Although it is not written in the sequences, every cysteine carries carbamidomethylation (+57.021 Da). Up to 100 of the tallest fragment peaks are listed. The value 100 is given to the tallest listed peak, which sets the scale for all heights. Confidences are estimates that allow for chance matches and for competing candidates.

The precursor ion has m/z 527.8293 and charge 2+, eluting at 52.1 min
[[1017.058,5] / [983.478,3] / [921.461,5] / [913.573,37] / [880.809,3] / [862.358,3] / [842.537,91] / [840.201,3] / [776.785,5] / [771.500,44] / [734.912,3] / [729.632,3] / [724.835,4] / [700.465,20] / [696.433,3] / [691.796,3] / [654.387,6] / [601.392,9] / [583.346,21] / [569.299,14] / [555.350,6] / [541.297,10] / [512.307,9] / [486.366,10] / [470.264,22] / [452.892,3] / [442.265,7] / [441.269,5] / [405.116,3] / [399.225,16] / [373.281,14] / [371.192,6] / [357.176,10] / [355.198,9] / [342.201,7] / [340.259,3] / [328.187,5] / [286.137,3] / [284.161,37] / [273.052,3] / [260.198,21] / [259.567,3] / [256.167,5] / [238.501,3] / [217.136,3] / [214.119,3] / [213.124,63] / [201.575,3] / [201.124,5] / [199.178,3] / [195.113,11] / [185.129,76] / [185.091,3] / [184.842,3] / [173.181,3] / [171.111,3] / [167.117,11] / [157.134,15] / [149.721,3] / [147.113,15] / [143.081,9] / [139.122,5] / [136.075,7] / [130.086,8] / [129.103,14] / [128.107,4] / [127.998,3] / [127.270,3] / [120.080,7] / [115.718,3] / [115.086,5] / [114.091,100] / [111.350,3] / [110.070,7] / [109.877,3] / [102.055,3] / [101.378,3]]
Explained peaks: y1 +K (147.113) | y2 +I (260.198) | y3 +I (373.281) | y4 +L (486.366) | y5 +D (601.392) | y6 +V (700.465) | y7 +A (771.500) | y8 +A (842.537) | y9 +A (913.573) | b2 +[+42.0106]-VA (213.124) | b3 +A (284.161) | b4 +A (355.198) | b6 +VD (569.299) | y1-H2O (129.103) | y1-NH3 (130.086) | b2-H2O (195.113) | a1 (114.091) | a2 (185.129) | a3 (256.167) | a6 (541.297) | internal-AA-CO (115.086) | internal-AA (143.081) | internal-AAA (214.119) | internal-VDL (328.187) | internal-LII (340.259) | internal-DLI (342.201) | internal-AAVD (357.176) | internal-AVDL (399.225) | internal-VDLI (441.269)
Proposed sequence: [+42.0106]-VAAAVDLIIK
How sure: firm
Chemical formula: C49H87N11O14
Error: +0.6 ppm
Cleavages seen: 9 of 9
Protein: Fatty acid synthase (FASN, P49327)
Position in protein: 2397-2406
Observed mass: 1053.644 Da
Residues the ladder does not order: none

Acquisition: The sample was taken from Homo sapiens. Enzymatic digestion was performed using trypsin. The spectra were recorded with HCD fragmentation.